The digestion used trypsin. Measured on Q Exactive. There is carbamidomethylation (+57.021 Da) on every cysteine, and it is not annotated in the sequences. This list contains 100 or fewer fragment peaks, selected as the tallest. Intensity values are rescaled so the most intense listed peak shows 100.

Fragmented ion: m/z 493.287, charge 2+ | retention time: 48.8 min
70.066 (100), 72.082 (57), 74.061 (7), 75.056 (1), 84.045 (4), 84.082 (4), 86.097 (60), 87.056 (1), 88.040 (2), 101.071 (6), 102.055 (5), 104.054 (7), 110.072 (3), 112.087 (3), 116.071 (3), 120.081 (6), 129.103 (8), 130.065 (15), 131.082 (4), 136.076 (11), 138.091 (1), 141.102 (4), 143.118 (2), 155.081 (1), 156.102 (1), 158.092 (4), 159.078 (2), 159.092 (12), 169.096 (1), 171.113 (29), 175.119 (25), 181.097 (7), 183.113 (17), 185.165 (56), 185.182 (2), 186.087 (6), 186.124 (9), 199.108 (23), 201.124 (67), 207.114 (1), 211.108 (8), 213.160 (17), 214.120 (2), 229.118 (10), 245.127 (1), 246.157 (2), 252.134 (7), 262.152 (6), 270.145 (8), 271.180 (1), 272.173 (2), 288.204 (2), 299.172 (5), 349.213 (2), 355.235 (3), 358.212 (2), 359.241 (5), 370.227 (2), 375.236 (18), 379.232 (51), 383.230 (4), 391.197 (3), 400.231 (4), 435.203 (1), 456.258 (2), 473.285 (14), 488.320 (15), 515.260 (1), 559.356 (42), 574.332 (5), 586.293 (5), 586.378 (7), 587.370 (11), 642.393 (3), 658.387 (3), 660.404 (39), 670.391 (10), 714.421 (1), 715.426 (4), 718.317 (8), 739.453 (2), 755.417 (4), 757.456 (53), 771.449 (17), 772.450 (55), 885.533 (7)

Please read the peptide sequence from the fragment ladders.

Precursor m/z = 493.287, charge = 2+, neutral mass = 984.559 Da.

With water plus a proton (19.018) as the starting point, the y ladder from the C-terminus reads:
y1 175.119: +156.101 = R
y2 262.152: +87.033 = S
y3 375.236: +113.084 = L/I
y4 488.320: +113.084 = L/I
y5 559.356: +71.036 = A
y6 660.404: +101.048 = T
y7 757.456: +97.052 = P
Step from the last y ion to MH+: 228.11 = a gap that may be D + L/I, or E + V, or M + P (this step gives no order)

Partial sequence: {228.11}PTALLSR. Any L could be I.

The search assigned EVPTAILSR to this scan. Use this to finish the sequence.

EV accounts for the 228.11 gap (calc. 228.111).
Calculated mass 984.560 Da; observed 984.559 Da.

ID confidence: confident
Identified fragments: 70.07: immonium P | 72.08: immonium V | 74.06: immonium T | 84.05: immonium E-H2O | 86.10: immonium L/I | 102.06: a(1) | 112.09: immonium R-NH3 | 158.09: y(1)-NH3 | 171.11: internal-PT-CO | 175.12: y(1) | 181.10: internal-PT-H2O | 199.11: internal-PT | 201.12: a(2) | 211.11: b(2)-H2O | 229.12: b(2) | 245.13: y(2)-NH3 | 252.13: internal-PTA-H2O | 262.15: y(2) | 270.15: internal-PTA | 271.18: y(5)-H2O++ | 358.21: y(3)-NH3 | 370.23: y(7)-H2O++ | 375.24: y(3) | 379.23: y(7)++ | 383.23: internal-PTAI | 488.32: y(4) | 559.36: y(5) | 642.39: y(6)-H2O | 660.40: y(6) | 739.45: y(7)-H2O | 757.46: y(7)
Probable second peptide in the scan: VLGQINALR, 2+, precursor 492.30. Ions: 213.16: b(2) | 288.20: y(2) | 359.24: y(3) | 473.29: y(4) | 714.42: y(6) | 771.45: y(7)